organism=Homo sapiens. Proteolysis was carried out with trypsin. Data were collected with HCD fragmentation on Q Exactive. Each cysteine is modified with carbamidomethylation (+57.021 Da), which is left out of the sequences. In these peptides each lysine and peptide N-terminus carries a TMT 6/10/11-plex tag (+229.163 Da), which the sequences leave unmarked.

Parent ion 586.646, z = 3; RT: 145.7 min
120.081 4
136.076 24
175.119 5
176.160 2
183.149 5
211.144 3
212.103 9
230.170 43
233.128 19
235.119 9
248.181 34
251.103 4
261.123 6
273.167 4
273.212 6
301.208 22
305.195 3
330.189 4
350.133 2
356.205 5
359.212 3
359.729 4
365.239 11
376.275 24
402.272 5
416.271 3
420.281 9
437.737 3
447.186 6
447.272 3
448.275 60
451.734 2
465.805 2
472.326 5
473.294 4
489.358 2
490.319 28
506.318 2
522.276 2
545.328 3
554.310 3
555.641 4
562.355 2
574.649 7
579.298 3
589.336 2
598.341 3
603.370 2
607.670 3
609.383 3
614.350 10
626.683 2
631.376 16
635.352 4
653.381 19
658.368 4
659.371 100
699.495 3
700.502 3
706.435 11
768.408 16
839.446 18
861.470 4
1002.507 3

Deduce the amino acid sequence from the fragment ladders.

Since the precursor at m/z 586.646 has charge 3+, its neutral mass is 1756.916 Da.

y fragments, read from the C-terminus, starting with one water and one proton (19.018):
y1 376.275: +357.257 = K(+229.16)
y2 490.319: +114.044 = N
y3 653.381: +163.062 = Y
y4 768.408: +115.027 = D
y5 839.446: +71.038 = A
y6 1002.507: +163.061 = Y
MH+ minus the last y ion: 755.42 = a gap of unknown composition

b series read N-terminus first; origin at a proton (1.007):
b1 301.208: +300.201 = A with the terminal +229.16
b2 448.275: +147.067 = F
b3 545.328: +97.053 = P
b4 659.371: +114.043 = N

Across the two ladders, b 659.371 to the complement of y 1002.507: 97.05 = P

The peptide in the match is AFPNPYADYNK, at 1756.919 Da by calculation.

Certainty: 0.99
Fragment ions:
- y1, 376.275
- y2, 490.319
- y3, 653.381
- y4, 768.408
- y5, 839.446
- y6, 1002.507
- b1, 301.208
- b2, 448.275
- b3, 545.328
- b4, 659.371
- y2-NH3, 473.294
- a1, 273.212
- a2, 420.281
- a4, 631.376
- PN internal, 212.103
- PY-CO internal, 233.128
- PY internal, 261.123
- YAD internal, 350.133
- PYAD internal, 447.186
- imm F, 120.081
- imm Y, 136.076
- intact tag, 230.170